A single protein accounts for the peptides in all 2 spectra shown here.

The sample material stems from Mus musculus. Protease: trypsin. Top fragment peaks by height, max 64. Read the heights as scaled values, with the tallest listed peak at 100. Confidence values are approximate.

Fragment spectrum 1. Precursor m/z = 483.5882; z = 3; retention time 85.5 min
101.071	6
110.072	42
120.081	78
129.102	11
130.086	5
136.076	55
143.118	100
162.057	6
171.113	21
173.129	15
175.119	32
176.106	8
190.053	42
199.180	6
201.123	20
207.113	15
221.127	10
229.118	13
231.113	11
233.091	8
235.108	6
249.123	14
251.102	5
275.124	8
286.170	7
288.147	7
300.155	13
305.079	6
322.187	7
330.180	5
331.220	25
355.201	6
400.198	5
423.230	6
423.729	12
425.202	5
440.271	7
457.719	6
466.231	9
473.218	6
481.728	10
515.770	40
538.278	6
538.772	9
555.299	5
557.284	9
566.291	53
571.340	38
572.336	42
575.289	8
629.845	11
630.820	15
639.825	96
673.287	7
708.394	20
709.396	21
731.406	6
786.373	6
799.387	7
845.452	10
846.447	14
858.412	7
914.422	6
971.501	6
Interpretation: GIFTVQIDEDRR (99%)
Ion assignments: immonium Q = 101.071; immonium F = 120.081; a2 = 143.118; b2 = 171.113; internal-TV-CO = 173.129; y1 = 175.119; internal-TV = 201.123; internal-FT-CO = 221.127; internal-ID = 229.118; internal-FT-H2O = 231.113; internal-FT = 249.123; y4++ = 288.147; y2 = 331.220; y7-NH3++ = 457.719; y7++ = 466.231; y8++ = 515.770; y4-H2O = 557.284; y9++ = 566.291; y4 = 575.289; y10-H2O++ = 630.820; y10++ = 639.825; y5-NH3 = 673.287; y6-NH3 = 786.373

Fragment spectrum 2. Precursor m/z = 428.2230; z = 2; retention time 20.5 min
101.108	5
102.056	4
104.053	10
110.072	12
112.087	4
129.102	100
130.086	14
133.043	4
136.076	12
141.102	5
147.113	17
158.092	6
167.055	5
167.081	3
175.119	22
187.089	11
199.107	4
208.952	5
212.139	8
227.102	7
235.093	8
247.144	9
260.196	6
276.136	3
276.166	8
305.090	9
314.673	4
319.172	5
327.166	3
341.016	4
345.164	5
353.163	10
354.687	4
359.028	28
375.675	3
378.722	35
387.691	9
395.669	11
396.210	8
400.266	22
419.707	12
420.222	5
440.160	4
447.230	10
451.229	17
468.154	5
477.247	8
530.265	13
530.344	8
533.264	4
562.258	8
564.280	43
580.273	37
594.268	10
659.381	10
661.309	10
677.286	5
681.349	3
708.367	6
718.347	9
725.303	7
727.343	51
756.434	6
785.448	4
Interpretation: KYSGC[Carbamidomethyl]LK (99%)
Ion assignments: a1 = 101.108; y1-H2O = 129.102; y1-NH3 = 130.086; immonium C(cam) = 133.043; immonium Y = 136.076; y1 = 147.113; y2 = 260.196; internal-SGC[Carbamidomethyl] = 305.090; prec-NH3++ = 419.707; y3 = 420.222; internal-YSGC[Carbamidomethyl] = 468.154; y4 = 477.247; y5 = 564.280; y6 = 727.343
Likely also present: MMM[Oxidation]QSGR, 2+, precursor 428.68. Ions: y1 = 175.119; y3 = 319.172; y4 = 447.230; y5 = 594.268; y6 = 725.303

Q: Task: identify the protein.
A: Laminin subunit alpha-2 (Lama2, Q60675).